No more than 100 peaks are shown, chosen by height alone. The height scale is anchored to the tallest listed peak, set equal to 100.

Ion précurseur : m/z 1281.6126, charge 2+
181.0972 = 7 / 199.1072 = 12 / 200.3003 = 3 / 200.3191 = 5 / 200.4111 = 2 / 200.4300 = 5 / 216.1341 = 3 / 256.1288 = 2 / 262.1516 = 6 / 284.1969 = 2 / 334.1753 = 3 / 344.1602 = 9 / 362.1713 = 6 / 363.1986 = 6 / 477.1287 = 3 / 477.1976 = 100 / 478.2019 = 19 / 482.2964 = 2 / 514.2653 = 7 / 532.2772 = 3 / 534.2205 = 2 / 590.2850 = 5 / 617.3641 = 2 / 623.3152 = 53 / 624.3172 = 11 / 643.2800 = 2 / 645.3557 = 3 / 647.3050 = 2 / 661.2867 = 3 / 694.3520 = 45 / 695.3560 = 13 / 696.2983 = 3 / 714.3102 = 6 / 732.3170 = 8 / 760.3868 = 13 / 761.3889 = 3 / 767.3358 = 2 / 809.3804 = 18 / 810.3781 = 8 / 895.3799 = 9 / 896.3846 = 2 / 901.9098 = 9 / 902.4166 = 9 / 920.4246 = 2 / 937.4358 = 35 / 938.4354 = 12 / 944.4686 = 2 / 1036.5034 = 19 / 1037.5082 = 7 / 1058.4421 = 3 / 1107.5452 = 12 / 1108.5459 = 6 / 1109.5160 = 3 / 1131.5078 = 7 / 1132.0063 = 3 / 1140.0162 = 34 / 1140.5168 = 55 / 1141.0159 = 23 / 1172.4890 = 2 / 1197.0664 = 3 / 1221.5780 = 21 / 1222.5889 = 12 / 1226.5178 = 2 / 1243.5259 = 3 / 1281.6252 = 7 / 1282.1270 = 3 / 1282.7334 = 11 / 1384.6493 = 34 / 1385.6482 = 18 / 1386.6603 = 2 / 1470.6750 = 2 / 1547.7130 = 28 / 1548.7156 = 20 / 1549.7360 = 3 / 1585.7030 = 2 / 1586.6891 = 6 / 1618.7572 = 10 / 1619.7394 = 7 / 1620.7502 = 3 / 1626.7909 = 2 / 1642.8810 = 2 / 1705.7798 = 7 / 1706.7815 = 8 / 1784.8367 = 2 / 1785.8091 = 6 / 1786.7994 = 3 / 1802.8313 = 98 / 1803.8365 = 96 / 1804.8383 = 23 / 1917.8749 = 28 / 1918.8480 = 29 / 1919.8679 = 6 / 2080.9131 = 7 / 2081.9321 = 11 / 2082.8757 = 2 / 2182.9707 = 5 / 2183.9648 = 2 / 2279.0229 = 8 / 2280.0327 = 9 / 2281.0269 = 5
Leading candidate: LGIPTYDPSAYYNAVQDAPYTSR
Estimated confidence: 0.99
Modifications: none
Molecular formula: C116H168N28O38
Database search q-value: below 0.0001
Measured neutral mass: 2561.211 Da
Annotation: 477.1976 internal PTYD | 1802.8313 y16 | 1803.8365 y16 M+1 | 1140.5168 y20++ M+1 | 623.3152 y5 | 694.3520 y6 | 937.4358 y8 | 1384.6493 y12 | 1140.0162 y20++ | 1917.8749 y17 | 1547.7130 y13 | 1804.8383 y16 M+2 | 1141.0159 y20++ M+2 | 1221.5780 y11 | 1548.7156 y13 M+1 | 1036.5034 y9 | 478.2019 internal PTYD M+1 | 809.3804 y7 | 1385.6482 y12 M+1 | 760.3868 b7 | 695.3560 y6 M+1 | 1107.5452 y10 | 199.1072 internal PT | 1222.5889 y11 M+1 | 938.4354 y8 M+1 | 2081.9321 y18 M+1 | 624.3172 y5 M+1 | 1618.7572 y14 | 2280.0327 y20 M+1 | 344.1602 internal PTY-H2O | 2279.0229 y20 | 810.3781 y7 M+1 | 1706.7815 y15 M+1 | 2080.9131 y18 | 1705.7798 y15 | 1131.5078 y20-NH3++ | 181.0972 internal PT-H2O | 1037.5082 y9 M+1 | 1785.8091 y16-NH3 | 262.1516 y2 | 363.1986 y3 | 362.1713 internal PTY | 1108.5459 y10 M+1 | 2281.0269 y20 M+2 | 645.3557 b6 | 1132.0063 y20-NH3++ M+1 | 661.2867 internal PTYDPS | 1786.7994 y16-NH3 M+1 | 761.3889 b7 M+1 | 696.2983 internal PSAYYN | 284.1969 b3 | 944.4686 b9 | 617.3641 a6 | 1386.6603 y12 M+2 | 256.1288 internal PSA | 482.2964 b5 | 1784.8367 y16-H2O

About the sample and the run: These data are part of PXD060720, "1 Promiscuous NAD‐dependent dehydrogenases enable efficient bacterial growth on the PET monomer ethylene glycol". The sample is from Paracoccus denitrificans SD1. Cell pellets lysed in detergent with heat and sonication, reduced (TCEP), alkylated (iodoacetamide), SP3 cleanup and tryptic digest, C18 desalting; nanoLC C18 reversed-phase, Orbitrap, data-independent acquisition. Recorded for this sample: material: cells. Digestion protease: trypsin. MS instrument: Orbitrap Exploris 480 | fragmentation: HCD.